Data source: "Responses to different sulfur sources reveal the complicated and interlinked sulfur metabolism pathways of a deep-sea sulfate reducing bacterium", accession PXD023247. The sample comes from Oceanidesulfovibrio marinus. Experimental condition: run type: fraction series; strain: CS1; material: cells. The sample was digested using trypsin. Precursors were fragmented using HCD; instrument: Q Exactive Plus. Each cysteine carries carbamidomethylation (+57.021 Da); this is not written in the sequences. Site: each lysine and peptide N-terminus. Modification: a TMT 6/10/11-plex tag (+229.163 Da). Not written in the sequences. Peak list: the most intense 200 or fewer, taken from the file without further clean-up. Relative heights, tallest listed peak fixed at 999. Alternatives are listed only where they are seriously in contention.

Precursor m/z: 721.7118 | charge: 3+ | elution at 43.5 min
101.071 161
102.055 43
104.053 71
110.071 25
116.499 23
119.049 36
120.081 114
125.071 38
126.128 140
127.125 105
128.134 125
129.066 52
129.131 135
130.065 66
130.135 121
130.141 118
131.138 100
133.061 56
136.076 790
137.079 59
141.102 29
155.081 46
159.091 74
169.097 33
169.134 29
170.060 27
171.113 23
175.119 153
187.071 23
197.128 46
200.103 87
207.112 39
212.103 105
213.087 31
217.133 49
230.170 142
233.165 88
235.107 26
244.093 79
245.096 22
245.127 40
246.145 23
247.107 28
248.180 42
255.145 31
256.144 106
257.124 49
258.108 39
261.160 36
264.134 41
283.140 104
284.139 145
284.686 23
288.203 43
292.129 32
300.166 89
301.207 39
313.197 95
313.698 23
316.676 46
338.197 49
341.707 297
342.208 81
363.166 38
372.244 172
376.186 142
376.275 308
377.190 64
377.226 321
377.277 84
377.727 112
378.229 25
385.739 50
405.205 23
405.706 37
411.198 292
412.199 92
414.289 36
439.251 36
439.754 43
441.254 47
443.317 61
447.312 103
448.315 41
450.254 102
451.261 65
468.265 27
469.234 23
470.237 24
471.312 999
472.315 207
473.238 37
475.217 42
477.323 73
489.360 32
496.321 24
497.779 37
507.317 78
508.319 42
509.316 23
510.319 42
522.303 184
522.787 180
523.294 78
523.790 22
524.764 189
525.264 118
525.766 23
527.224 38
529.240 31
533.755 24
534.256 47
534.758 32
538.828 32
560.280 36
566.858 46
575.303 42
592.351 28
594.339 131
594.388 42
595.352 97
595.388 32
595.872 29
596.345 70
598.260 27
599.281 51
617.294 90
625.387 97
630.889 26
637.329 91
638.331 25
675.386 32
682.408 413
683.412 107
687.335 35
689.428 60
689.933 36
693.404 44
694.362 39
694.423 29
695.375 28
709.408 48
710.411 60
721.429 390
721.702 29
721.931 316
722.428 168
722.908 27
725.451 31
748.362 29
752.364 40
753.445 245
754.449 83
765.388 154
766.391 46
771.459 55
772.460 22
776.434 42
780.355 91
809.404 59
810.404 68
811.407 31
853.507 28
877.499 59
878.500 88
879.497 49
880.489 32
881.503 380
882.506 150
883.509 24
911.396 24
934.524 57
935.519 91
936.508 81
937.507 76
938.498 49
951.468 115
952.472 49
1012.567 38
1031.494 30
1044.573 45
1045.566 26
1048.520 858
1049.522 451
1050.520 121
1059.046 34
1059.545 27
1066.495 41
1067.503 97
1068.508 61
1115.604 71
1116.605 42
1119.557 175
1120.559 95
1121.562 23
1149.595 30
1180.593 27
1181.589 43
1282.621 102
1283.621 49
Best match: AAVPGGAQYAPWQDAYLR, 99%
Modifications: only the fixed ones; Formula: C97[13C]4H148N25[15N]O27; Calculated mass: 2162.1112 Da; Precursor mass error: +1.1 ppm; Organism: Oceanidesulfovibrio marinus; Measured neutral mass: 2162.114 Da
Peak identities: 471.312 b3; 1048.520 y8; 136.076 Imm-Y; 1049.522 y8 iso1; 682.408 b6; 881.503 b8; 411.198 int PGGAQ; 753.445 b7; 472.315 b3 iso1; 524.764 y8 2+; 522.303 y4; 1119.557 y9; 372.244 b2; 101.071 Imm-Q; 765.388 y6; 175.119 y1; 882.506 b8 iso1; 284.139 int PW; 230.170 whole tag; 126.128 reporter ion; 129.131 reporter ion; 128.134 reporter ion; 1050.520 y8 iso2; 130.135 reporter ion; 130.141 reporter ion; 525.264 y8 2+ iso1; 951.468 y7; 683.412 b6 iso1; 256.144 int PW-CO; 127.125 reporter ion; 212.103 int PGG; 283.140 int PGGA; 1282.621 y10; 131.138 reporter ion; 625.387 b5; 1120.559 y9 iso1; 412.199 int PWQ; 637.329 y5; 200.103 int AQ; 754.449 b7 iso1; 244.093 int QD; 159.091 Imm-W; 1115.604 b10; 443.317 a3; 137.079 Imm-Y iso1; 129.066 int GA; 1283.621 y10 iso1; 257.124 int GAQ; 952.472 y7 iso1; 155.081 int PG; 197.128 int VP; 766.391 y6 iso1; 1044.573 b9; 288.203 y2; 1116.605 b10 iso1; 264.134 int QY-CO; 207.112 int YA-CO; 301.207 b1; 363.166 int AQY; 527.224 int PWQD; 560.280 y9 2+; 169.097 int AP; 292.129 int QY; 725.451 a7; 1031.494 y8-NH3; 141.102 int AP-CO; 748.362 y6-NH3; 169.134 int VP-CO; 853.507 a8; 598.260 int PWQDA; 235.107 int YA; 638.331 y5 iso1; 883.509 b8 iso2; 171.113 int AV; 1121.562 y9 iso2; 187.071 int DA; 525.766 y8 2+ iso2; 245.096 int QD iso1